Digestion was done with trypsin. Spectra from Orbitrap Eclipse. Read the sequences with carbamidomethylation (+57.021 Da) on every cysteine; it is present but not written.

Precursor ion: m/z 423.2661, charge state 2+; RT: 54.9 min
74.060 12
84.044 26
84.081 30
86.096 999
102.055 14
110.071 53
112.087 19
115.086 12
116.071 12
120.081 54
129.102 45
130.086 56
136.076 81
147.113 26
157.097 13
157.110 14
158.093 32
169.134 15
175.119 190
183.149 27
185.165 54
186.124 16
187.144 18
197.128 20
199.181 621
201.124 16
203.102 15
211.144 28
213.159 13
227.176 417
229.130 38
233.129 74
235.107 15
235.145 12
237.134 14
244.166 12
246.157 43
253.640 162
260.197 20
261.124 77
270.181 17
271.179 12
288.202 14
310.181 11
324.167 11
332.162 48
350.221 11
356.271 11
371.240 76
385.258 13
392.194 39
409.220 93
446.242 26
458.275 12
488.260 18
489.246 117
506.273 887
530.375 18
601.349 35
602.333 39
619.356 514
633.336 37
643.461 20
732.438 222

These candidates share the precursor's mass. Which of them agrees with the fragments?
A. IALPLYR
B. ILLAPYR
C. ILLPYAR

C - ILLPYAR.

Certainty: high
Matched peaks: y1 = 175.119 | y2 = 246.157 | y3 = 409.220 | y4 = 506.273 | y4(2+) = 253.640 | y5 = 619.356 | y5(2+) = 310.181 | y6 = 732.438 | b2 = 227.176 | y1-H2O = 157.110 | y1-NH3 = 158.093 | y2-NH3 = 229.130 | y3-NH3 = 392.194 | y4-H2O = 488.260 | y4-NH3 = 489.246 | y5-NH3 = 602.333 | a2 = 199.181 | internal-LP-CO = 183.149 | internal-LP = 211.144 | internal-PY-CO = 233.129 | internal-YA = 235.107 | internal-PY = 261.124 | internal-PYA = 332.162 | Imm-L/I = 86.096 | Imm-R-NH3 = 112.087 | Imm-Y = 136.076